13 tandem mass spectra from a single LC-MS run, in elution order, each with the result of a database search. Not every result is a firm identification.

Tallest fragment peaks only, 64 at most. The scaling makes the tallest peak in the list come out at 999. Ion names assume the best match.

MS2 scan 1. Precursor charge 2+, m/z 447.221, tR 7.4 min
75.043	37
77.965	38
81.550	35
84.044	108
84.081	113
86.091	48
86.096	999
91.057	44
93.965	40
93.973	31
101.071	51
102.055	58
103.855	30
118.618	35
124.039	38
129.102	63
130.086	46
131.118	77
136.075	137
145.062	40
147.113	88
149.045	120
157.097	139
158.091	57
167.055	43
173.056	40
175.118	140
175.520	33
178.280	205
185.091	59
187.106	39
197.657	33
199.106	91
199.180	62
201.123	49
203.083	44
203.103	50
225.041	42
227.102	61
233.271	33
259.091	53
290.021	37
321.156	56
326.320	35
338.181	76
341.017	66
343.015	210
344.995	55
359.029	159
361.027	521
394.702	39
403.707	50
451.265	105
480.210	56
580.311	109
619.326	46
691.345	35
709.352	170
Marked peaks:
175.118 → y1 +R
338.181 → y2 +Y
451.265 → y3 +L
580.311 → y4 +E
709.352 → y5 +E
403.707 → y6++ +P
185.091 → b2 +SP
158.091 → y1-NH3
321.156 → y2-NH3
691.345 → y5-H2O
394.702 → y6-H2O++
157.097 → a2
199.106 → internal-PE-CO
227.102 → internal-PE
259.091 → internal-EE
84.044 → E-H2O immonium
86.096 → L/I immonium
102.055 → E immonium
136.075 → Y immonium
Likeliest peptide: SPEELYR (prob. 99%)

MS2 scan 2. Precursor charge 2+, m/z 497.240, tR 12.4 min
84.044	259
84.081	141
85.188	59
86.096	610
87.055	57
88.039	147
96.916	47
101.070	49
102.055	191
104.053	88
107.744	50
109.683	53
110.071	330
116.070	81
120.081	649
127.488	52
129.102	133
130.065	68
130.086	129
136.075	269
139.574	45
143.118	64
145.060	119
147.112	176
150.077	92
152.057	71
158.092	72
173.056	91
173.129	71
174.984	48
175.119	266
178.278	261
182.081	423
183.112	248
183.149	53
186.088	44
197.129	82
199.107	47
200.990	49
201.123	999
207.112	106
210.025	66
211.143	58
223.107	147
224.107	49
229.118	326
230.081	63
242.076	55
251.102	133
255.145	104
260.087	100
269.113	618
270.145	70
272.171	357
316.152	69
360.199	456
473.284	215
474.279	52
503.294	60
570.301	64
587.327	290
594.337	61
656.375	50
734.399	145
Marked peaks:
175.119 → y1 +R
360.199 → y3 +GQ
473.284 → y4 +I
587.327 → y5 +N
734.399 → y6 +F
173.056 → b2 +DG
260.087 → b3 +S
158.092 → y1-NH3
570.301 → y5-NH3
242.076 → b3-H2O
88.039 → a1
145.060 → a2
84.044 → Q-NH3 immonium
86.096 → L/I immonium
87.055 → N immonium
101.070 → Q immonium
120.081 → F immonium
Likeliest peptide: DGSFNIGQR (prob. 99%)

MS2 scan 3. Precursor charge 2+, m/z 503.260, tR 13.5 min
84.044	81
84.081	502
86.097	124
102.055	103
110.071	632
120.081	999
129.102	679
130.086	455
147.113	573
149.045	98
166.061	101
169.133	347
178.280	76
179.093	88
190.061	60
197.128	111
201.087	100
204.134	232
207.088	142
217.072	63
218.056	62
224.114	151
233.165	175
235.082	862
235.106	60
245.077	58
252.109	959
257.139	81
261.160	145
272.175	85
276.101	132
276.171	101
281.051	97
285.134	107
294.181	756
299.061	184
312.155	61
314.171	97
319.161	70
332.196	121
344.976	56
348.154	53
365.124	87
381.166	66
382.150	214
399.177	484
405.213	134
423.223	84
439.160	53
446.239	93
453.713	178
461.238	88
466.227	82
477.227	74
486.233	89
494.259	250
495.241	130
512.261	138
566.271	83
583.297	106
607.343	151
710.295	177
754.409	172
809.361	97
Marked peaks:
147.113 → y1 +K
294.181 → y2 +F
423.223 → y3 +E
494.259 → y4 +A
607.343 → y5 +I
754.409 → y6 +F
446.239 → y7++ +H
252.109 → b2 +NH
399.177 → b3 +F
512.261 → b4 +I
583.297 → b5 +A
129.102 → y1-H2O
130.086 → y1-NH3
276.171 → y2-H2O
405.213 → y3-H2O
235.082 → b2-NH3
381.166 → b3-H2O
382.150 → b3-NH3
566.271 → b5-NH3
224.114 → a2
201.087 → internal-AE
233.165 → internal-FI-CO
257.139 → internal-HF-CO
261.160 → internal-FI
285.134 → internal-HF
314.171 → internal-IAE
332.196 → internal-FIA
348.154 → internal-AEF
461.238 → internal-FIAE
84.044 → E-H2O immonium
84.081 → K-NH3 immonium
86.097 → L/I immonium
102.055 → E immonium
110.071 → H immonium
120.081 → F immonium
Likeliest peptide: NHFIAEFK (prob. 99%)

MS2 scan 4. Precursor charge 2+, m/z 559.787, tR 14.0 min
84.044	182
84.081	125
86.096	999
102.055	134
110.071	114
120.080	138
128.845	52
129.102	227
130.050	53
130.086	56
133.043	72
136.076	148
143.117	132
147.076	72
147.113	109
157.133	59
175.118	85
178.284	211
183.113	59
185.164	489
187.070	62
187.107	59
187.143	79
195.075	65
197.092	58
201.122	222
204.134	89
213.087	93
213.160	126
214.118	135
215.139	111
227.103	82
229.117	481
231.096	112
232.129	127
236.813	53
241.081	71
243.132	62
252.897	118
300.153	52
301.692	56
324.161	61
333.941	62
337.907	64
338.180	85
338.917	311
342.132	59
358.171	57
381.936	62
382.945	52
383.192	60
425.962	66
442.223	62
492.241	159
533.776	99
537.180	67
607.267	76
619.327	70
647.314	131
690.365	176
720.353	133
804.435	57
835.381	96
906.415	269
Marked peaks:
175.118 → y1 +R
492.241 → y4 +TES
607.267 → y5 +D
720.353 → y6 +L
835.381 → y7 +D
906.415 → y8 +A
213.160 → b2 +VI
185.164 → a2
300.153 → internal-IAD
84.044 → E-H2O immonium
86.096 → L/I immonium
102.055 → E immonium
Likeliest peptide: VIADLDTESR (prob. 95%)

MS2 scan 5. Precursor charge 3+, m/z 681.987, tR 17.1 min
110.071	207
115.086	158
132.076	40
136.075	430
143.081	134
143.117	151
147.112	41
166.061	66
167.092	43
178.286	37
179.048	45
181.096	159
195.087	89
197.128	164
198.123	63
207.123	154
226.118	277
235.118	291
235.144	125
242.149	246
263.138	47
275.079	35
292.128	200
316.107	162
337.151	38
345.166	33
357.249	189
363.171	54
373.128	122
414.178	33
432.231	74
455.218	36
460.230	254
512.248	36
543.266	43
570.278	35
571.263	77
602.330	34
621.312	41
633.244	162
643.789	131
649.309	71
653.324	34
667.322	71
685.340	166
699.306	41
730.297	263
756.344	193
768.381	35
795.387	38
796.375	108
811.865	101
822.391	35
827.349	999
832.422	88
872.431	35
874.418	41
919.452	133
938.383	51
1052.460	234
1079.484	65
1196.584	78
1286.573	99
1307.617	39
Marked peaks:
179.048 → y1 +C[Carbamidomethyl]
316.107 → y2 +H
373.128 → y3 +G
633.244 → y5 +PY
730.297 → y6 +P
827.349 → y7 +P
414.178 → y7++
1052.460 → y9 +PQ
1286.573 → y11 +PH
643.789 → y11++
756.344 → y13++ +PQ
143.081 → b2 +AA
242.149 → b3 +V
938.383 → y8-NH3
699.306 → y12-NH3++
811.865 → y14-NH3++
115.086 → a2
167.092 → internal-GH-CO
195.087 → internal-GH
198.123 → internal-QP-CO
207.123 → internal-PH-CO
226.118 → internal-QP
235.118 → internal-PH
235.144 → internal-VY-CO
263.138 → internal-VY
292.128 → internal-YQ
460.230 → internal-PQPH
512.248 → internal-PPPYG
649.309 → internal-PPPYGH
685.340 → internal-PQPHPQ
110.071 → H immonium
136.075 → Y immonium
Likeliest peptide: AAVYQPQPHPQPPPYGHC[Carbamidomethyl] (prob. 99%)

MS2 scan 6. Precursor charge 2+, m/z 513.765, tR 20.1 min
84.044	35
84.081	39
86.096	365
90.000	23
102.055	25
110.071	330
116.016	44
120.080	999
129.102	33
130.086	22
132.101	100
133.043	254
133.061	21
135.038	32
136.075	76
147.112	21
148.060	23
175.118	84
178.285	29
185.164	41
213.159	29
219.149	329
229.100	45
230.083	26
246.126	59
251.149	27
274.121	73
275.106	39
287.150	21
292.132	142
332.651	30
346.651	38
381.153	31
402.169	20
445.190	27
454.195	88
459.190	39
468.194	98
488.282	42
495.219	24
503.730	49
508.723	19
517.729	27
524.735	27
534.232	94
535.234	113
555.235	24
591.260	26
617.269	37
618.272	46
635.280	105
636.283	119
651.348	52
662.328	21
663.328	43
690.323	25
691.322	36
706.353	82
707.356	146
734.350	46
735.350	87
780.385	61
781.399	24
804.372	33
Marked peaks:
175.118 → y1 +R
488.282 → y4 +VVD
651.348 → y5 +Y
780.385 → y6 +E
219.149 → a2
84.044 → E-H2O immonium
102.055 → E immonium
120.080 → F immonium
136.075 → Y immonium
Likeliest peptide: FVEYVVDR (prob. 60%) or another sequence or form (prob. 40%)

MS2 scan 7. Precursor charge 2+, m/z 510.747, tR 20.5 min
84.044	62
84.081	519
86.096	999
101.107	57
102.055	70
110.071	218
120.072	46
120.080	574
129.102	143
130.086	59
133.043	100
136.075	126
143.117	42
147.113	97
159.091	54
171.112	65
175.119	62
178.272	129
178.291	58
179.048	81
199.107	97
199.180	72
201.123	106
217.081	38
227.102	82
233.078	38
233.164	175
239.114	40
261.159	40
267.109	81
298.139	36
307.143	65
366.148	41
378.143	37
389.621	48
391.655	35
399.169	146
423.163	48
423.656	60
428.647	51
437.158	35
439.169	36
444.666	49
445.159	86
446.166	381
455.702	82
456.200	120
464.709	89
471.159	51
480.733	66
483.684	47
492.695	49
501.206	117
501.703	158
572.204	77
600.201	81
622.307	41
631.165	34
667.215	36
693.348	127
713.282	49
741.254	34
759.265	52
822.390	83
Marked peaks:
175.119 → y1 +R
622.307 → y4 +FNW
693.348 → y5 +A
822.390 → y6 +E
199.107 → b2 +TP
171.112 → a2
84.044 → E-H2O immonium
102.055 → E immonium
120.080 → F immonium
159.091 → W immonium
Likeliest peptide: TPEAFNWR (prob. 55%) or another sequence or form (prob. 45%)

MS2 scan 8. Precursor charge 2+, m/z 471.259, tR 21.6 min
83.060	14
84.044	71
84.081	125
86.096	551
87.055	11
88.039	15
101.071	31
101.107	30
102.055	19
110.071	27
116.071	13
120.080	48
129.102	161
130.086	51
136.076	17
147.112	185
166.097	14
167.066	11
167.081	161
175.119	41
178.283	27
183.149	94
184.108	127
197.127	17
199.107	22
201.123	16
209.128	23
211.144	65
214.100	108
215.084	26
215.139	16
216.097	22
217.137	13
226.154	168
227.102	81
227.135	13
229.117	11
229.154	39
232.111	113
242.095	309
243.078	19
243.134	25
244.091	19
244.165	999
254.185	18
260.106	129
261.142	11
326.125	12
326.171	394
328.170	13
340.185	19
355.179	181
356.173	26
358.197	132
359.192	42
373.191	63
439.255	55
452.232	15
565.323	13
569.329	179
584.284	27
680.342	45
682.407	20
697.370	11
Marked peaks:
147.112 → y1 +K
244.165 → y2 +P
359.192 → y3 +D
569.329 → y5 +PL
682.407 → y6 +I
260.106 → b2 +QM
373.191 → b3 +I
129.102 → y1-H2O
130.086 → y1-NH3
226.154 → y2-H2O
227.135 → y2-NH3
242.095 → b2-H2O
243.078 → b2-NH3
355.179 → b3-H2O
452.232 → b4-H2O
680.342 → b6-H2O
101.071 → a1
232.111 → a2
183.149 → internal-IP-CO
201.123 → internal-LD-CO
211.144 → internal-IP
229.117 → internal-LD
326.171 → internal-PLD
439.255 → internal-IPLD
84.044 → Q-NH3 immonium
84.081 → K-NH3 immonium
86.096 → L/I immonium
88.039 → D immonium
101.107 → K immonium
Likeliest peptide: QMIPLDPK (prob. 98%)

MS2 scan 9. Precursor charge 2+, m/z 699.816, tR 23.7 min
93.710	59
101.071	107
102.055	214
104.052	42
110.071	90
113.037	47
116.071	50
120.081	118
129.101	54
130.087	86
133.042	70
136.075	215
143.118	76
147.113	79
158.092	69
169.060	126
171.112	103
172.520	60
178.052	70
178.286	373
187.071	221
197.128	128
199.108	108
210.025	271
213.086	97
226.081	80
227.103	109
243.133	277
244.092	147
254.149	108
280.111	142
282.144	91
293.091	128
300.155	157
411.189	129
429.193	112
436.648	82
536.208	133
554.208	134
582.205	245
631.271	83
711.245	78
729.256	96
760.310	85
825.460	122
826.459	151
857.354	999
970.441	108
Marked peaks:
147.113 → y1 +K
760.310 → y6
857.354 → y7 +P
970.441 → y8 +L
187.071 → b2 +EG
300.155 → b3 +L
429.193 → b4 +E
129.101 → y1-H2O
130.087 → y1-NH3
169.060 → b2-H2O
282.144 → b3-H2O
411.189 → b4-H2O
102.055 → a1
582.205 → internal-PED[Dehydrated]EE
711.245 → internal-PED[Dehydrated]EEE
Likeliest peptide: EGLELPED[Dehydrated]EEEK (prob. 45%) or EGLELPE[Dehydrated]DEEEK (prob. 10%) or EGLELPEDE[Dehydrated]EEK (prob. 10%) or EGLELPEDEE[Dehydrated]EK (prob. 10%) or another sequence or form (prob. 25%)
The fragments leave the site open.

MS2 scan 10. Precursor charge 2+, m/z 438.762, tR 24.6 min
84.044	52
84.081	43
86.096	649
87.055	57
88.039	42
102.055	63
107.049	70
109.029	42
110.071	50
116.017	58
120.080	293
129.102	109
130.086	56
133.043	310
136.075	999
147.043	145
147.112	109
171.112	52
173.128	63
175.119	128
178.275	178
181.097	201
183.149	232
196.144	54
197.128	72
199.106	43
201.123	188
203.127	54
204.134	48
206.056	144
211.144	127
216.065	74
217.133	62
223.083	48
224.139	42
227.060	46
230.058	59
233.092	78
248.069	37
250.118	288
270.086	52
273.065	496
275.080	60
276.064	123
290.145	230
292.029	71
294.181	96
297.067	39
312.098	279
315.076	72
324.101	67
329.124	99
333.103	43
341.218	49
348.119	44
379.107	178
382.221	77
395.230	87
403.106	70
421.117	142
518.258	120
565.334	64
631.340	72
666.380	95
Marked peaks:
147.112 → y1 +K
294.181 → y2 +F
395.230 → y3 +T
565.334 → y5 +GI
666.380 → y6 +T
382.221 → y7++ +P
211.144 → b2 +LP
129.102 → y1-H2O
130.086 → y1-NH3
183.149 → a2
84.081 → K-NH3 immonium
86.096 → L/I immonium
120.080 → F immonium
Likeliest peptide: LPTGITFK (prob. 85%) or another sequence or form (prob. 15%)

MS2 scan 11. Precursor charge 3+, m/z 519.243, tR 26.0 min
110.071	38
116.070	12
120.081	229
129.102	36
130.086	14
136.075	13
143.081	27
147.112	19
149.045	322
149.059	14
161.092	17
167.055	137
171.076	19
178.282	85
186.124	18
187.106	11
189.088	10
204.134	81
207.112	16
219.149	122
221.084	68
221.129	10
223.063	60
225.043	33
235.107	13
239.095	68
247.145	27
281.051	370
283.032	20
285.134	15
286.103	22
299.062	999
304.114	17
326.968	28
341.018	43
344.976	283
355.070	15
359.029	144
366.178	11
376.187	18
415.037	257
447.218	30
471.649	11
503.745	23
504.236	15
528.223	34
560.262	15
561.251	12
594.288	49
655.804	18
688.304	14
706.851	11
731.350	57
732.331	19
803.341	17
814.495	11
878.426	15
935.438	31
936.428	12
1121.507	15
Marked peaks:
147.112 → y1 +K
204.134 → y2 +G
376.187 → y4 +GD
447.218 → y5 +A
594.288 → y6 +F
731.350 → y7 +H
366.178 → y7++
878.426 → y8 +F
935.438 → y9 +G
503.745 → y10++ +A
1121.507 → y11 +D
561.251 → y11++
247.145 → b2 +VF
129.102 → y1-H2O
130.086 → y1-NH3
186.124 → y2-H2O
187.106 → y2-NH3
219.149 → a2
110.071 → H immonium
120.081 → F immonium
Likeliest peptide: VFSTDAGFHFAGDGK (prob. 99%)

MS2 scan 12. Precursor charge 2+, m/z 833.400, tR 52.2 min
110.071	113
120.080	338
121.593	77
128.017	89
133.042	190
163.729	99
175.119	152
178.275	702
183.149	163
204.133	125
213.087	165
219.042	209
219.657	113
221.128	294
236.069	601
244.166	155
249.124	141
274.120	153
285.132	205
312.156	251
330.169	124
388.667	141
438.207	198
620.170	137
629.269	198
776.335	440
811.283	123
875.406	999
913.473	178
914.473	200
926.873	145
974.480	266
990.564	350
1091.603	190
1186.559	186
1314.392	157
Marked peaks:
236.069 → y2 +C[Carbamidomethyl]G
285.132 → b2 +HF
629.269 → b5 +ENT
776.335 → b6 +F
875.406 → b7 +V
438.207 → b7++
974.480 → b8 +V
1186.559 → b10-H2O
221.128 → internal-TF-CO
249.124 → internal-TF
274.120 → internal-IC[Carbamidomethyl]
312.156 → internal-VET-H2O
330.169 → internal-VET
110.071 → H immonium
120.080 → F immonium
133.042 → C(cam) immonium
Likeliest peptide: HFENTFVVETLIC[Carbamidomethyl]G (prob. 90%)

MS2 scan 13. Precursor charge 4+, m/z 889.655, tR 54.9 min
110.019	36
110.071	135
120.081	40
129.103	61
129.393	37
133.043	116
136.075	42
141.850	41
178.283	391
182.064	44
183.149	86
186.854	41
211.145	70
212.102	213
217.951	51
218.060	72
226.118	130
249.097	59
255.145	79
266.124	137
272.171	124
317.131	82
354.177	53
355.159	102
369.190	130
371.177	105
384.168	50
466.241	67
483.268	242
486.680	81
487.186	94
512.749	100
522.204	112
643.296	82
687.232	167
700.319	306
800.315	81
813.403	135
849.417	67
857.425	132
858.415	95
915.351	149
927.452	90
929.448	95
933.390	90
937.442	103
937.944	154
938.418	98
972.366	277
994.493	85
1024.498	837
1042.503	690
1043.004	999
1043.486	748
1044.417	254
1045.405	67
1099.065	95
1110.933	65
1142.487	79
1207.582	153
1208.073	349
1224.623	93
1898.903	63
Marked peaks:
272.171 → y2 +PR
483.268 → y4 +PN
643.296 → y5 +C[Carbamidomethyl]
700.319 → y6 +G
813.403 → y7 +L
927.452 → y8 +N
1024.498 → y9 +P
512.749 → y9++
1224.623 → y11 +SL
857.425 → y15++
937.442 → y16++ +C[Carbamidomethyl]
1042.503 → y18++ +PL
1099.065 → y19++ +I
1207.582 → y21++ +GC[Carbamidomethyl]
266.124 → b2 +HQ
687.232 → b5 +C[Carbamidomethyl]TC[Carbamidomethyl]
800.315 → b6 +I
915.351 → b7 +D
972.366 → b8 +G
486.680 → b8++
522.204 → b9++ +A
1142.487 → b10 +V
255.145 → y2-NH3
369.190 → y3-NH3
466.241 → y4-NH3
249.097 → b2-NH3
183.149 → internal-IP-CO
211.145 → internal-IP
212.102 → internal-PN
218.060 → internal-GC[Carbamidomethyl]
226.118 → internal-PQ
371.177 → internal-C[Carbamidomethyl]IP
110.071 → H immonium
133.043 → C(cam) immonium
487.186 → b8++ iso1
937.944 → y16++ iso1
1043.004 → y18++ iso1
1208.073 → y21++ iso1
Likeliest peptide: HQC[Carbamidomethyl]TC[Carbamidomethyl]IDGAVGC[Carbamidomethyl]IPLC[Carbamidomethyl]PQELSLPNLGC[Carbamidomethyl]PNPR, carrying a sodium ion in place of a proton (+21.982 Da) at an undetermined site (prob. 90%)

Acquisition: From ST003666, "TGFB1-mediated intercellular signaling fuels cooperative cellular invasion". The origin of the sample is Homo sapiens. The study asks how leader and follower cell subpopulations, isolated from a collectively invading cancer cell population by image-guided selection (SaGA), communicate during cooperative invasion. Conditioned media from the two subpopulations were compared by label-free proteomics to define differences in their secreted proteins. The sample: material: conditioned medium; strain: leader subpopulation. Protein digestion was performed with trypsin. Fragment spectra were generated by HCD and measured on Thermo Orbitrap Fusion Lumos Tribrid.